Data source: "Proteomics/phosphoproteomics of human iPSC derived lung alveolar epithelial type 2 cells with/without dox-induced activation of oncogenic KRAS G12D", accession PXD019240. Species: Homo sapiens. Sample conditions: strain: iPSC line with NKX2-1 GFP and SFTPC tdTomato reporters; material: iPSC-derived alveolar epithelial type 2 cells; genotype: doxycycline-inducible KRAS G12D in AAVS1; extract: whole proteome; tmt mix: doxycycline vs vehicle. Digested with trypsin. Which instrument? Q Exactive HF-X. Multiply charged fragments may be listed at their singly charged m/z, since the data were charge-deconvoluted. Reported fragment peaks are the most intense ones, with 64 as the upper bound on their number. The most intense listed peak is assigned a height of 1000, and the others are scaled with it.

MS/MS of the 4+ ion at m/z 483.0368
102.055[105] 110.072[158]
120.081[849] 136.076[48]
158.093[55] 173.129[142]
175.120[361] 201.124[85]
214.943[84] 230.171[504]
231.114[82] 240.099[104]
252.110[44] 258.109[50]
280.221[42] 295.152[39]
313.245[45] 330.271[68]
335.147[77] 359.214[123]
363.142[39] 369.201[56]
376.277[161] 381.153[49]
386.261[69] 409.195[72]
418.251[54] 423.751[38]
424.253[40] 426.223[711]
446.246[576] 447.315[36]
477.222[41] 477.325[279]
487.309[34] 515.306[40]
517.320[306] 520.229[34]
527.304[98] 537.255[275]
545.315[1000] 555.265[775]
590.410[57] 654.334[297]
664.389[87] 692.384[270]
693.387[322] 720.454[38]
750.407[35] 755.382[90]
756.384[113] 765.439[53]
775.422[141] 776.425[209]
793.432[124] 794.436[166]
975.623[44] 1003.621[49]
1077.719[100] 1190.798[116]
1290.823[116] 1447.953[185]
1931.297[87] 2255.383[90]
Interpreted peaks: 376.28 -> y1 +K(tmt), 477.33 -> y2 +T, 359.21 -> b1 +(tmt)-E, 446.25 -> b2 +S, 545.32 -> b3 +V, 527.30 -> b3-H2O, 418.25 -> a2, 517.32 -> a3, 102.06 -> immonium E, 136.08 -> immonium Y, 230.17 -> intact tag
Suggested sequence: (tmt)-ESVQGYTTK(tmt)TK(tmt) (0.98)
Precursor error: -0.3 ppm
Matched intensity: 31%
Backbone bonds with an ion: 5 of 10
From protein: Ubiquitin carboxyl-terminal hydrolase 10 (USP10, Q14694)
Protein's organism: Homo sapiens
Neutral mass: 1928.118 Da
Order not shown by the fragments: Q4-K9